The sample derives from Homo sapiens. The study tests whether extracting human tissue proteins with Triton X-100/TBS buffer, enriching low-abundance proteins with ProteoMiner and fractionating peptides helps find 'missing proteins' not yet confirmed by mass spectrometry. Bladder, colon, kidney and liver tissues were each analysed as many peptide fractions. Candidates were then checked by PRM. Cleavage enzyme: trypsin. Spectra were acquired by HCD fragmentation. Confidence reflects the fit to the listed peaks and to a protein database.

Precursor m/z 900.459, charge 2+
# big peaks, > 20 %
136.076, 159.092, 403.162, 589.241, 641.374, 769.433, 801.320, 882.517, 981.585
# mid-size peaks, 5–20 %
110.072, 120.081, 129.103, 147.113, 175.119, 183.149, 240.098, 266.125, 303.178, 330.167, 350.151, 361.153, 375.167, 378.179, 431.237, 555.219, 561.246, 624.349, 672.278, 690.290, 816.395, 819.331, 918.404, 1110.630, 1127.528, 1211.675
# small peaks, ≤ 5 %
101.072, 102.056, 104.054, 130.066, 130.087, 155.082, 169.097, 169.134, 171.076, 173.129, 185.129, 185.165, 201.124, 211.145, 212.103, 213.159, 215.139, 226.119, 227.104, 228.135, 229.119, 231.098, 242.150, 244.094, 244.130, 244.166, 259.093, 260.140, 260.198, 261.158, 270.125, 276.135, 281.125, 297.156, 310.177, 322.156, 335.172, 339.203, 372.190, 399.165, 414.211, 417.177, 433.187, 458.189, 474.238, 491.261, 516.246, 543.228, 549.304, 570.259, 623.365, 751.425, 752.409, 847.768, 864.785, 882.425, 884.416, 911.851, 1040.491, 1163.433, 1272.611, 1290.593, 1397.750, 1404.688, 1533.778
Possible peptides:
* (pyro)-QQYWTEVLQPLQQR	99%
Modifications: cyclisation to pyroglutamate on the N-terminus
Chemical formula: C82H122N22O24
Calculated monoisotopic mass: 1798.9002 Da
Matched intensity: 76%
Cleavages seen: 11 of 13
Species: Homo sapiens
Stretches of unproven order: Q1-Q2, P10-L11
Fragment ions:
175.119 y1
303.178 y2
431.237 y3
641.374 y5
769.433 y6
882.517 y7
981.585 y8
1110.630 y9
1211.675 y10
1397.750 y11
240.098 b2
403.162 b3
589.241 b4
690.290 b5
819.331 b6
918.404 b7
414.211 y3-17
624.349 y5-17
752.409 y6-17
672.278 b5-18
801.320 b6-18
212.103 a2
375.167 a3
561.246 a4
183.149 internal-PL-28
185.165 internal-VL-28
201.124 internal-EV-28
211.145 internal-PL
213.159 internal-VL
226.119 internal-QP
229.119 internal-EV
231.098 internal-TE
242.150 internal-LQ
322.156 internal-YW-28
330.167 internal-TEV
339.203 internal-LQP
350.151 internal-YW
399.165 internal-WTE-18
417.177 internal-WTE
516.246 internal-WTEV
101.072 immonium Q
102.056 immonium E
136.076 immonium Y
159.092 immonium W